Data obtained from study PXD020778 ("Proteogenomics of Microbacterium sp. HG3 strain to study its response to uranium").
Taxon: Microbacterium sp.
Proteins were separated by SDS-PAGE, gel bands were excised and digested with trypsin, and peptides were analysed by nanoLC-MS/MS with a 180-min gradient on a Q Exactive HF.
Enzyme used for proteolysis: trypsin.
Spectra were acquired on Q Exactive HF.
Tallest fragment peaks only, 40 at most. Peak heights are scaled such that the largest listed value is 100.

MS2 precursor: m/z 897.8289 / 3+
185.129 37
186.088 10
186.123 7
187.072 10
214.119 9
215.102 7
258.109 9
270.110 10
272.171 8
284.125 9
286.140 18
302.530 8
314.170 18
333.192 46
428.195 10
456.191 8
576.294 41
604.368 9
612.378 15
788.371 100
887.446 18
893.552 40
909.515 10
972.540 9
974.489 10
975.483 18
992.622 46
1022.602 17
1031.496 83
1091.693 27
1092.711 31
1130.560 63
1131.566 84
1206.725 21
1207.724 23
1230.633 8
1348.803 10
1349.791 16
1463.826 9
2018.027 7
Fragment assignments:
  333.192 y2
  576.294 y4
  788.371 y6
  887.446 y7
  974.489 y8
  1031.496 y9
  1130.560 y10
  185.129 b2
  612.378 b6
  893.552 b9
  992.622 b10
  1091.693 b11
  1206.725 b12
  1348.803 b14
  186.088 int(AN)
  186.123 int(NV-CO)
  187.072 int(DA)
  214.119 int(NV)
  215.102 int(VD)
  258.109 int(DAA)
  270.110 int(PDG)
  286.140 int(VDA)
  314.170 int(VVD)
  456.191 int(PDGW)
  1131.566 y10 13C
  1207.724 b12 13C
Putative peptide: ALLGTRPAIVVDAANVVGSVPDGWWK
Confidence in the match: near certain
Monoisotopic mass: 2690.4544 Da
Intensity explained: 82%
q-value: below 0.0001
Neutral mass: 2690.465 Da